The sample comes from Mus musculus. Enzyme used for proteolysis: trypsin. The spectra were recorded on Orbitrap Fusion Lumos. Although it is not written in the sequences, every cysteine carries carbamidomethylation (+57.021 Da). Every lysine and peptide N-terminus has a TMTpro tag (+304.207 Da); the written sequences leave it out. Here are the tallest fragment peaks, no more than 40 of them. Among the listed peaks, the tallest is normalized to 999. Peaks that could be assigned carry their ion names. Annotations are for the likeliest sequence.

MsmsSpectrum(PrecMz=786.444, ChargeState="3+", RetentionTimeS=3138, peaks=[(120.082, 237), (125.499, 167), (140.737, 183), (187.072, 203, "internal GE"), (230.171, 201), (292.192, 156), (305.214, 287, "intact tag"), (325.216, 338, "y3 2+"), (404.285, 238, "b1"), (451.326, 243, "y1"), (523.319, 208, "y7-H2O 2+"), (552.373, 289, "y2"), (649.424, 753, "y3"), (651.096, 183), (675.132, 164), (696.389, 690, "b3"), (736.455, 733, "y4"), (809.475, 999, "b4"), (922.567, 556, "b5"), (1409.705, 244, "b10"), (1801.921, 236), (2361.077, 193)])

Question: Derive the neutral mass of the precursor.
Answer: The calculation (m/z − 1.00728) × 3 returns 2356.310 Da.

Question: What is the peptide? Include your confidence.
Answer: VYELLGGEEDIVSPTK (99%)

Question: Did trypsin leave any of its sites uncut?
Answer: The peptide contains none.

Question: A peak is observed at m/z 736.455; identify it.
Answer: m/z 736.455 is assigned as y4, that is, the last 4 residues (SPTK), charge 1+.